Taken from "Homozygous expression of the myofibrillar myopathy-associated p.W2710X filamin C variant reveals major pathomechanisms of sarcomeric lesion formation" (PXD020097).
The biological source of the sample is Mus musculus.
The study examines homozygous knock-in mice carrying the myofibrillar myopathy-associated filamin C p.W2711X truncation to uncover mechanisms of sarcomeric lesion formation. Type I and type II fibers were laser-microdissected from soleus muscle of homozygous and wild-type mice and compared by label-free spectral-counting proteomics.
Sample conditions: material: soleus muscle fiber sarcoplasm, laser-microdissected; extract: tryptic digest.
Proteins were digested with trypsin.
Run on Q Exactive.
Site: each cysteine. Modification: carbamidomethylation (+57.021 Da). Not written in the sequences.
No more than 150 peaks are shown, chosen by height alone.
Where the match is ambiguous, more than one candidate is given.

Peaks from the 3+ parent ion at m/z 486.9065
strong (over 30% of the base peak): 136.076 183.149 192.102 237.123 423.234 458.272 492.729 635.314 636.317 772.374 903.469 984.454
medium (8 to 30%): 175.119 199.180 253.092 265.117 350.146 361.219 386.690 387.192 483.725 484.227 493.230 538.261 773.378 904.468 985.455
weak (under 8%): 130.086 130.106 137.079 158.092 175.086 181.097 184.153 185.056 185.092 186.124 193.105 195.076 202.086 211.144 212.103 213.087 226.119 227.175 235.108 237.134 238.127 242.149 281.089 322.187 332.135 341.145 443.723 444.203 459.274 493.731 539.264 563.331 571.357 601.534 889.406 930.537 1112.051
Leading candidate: YTPIPDHPDFTR
How sure: 99%
Explained intensity: 67%
Bond coverage: 8 of 11
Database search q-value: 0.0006
Species: Mus musculus
Observed mass: 1457.698 Da
Order not shown by the fragments: Y1-T2, P3-I4, F10-T11
Peak assignments:
- Imm-Y, 136.076
- Imm-Y 13C, 137.079
- y1-NH3+, 158.092
- y1+, 175.119
- internal PI-CO, 183.149
- internal PI-CO 13C, 184.153
- internal PD-CO, 185.092
- internal PI, 211.144
- internal PD, 213.087
- a2+, 237.123
- a2+ 13C, 238.127
- internal DH, 253.092
- b2+, 265.117
- internal PDH, 350.146
- y6++, 386.690
- y6++ 13C, 387.192
- y3+, 423.234
- y7++, 444.203
- y8-H2O++, 483.725
- y8-H2O++ 13C, 484.227
- y8++, 492.729
- y8++ 13C, 493.230
- y8++ 13C2, 493.731
- y4+, 538.261
- y4+ 13C, 539.264
- y5+, 635.314
- y5+ 13C, 636.317
- y6+, 772.374
- y6+ 13C, 773.378
- y8+, 984.454
- y8+ 13C, 985.455
Probable second peptide in the scan: DDNGKPYVLPSVR/3 at m/z 487.26, with y3+ 361.219, y4+ 458.272, y5+ 571.357, b8+ 889.406, y8+ 930.537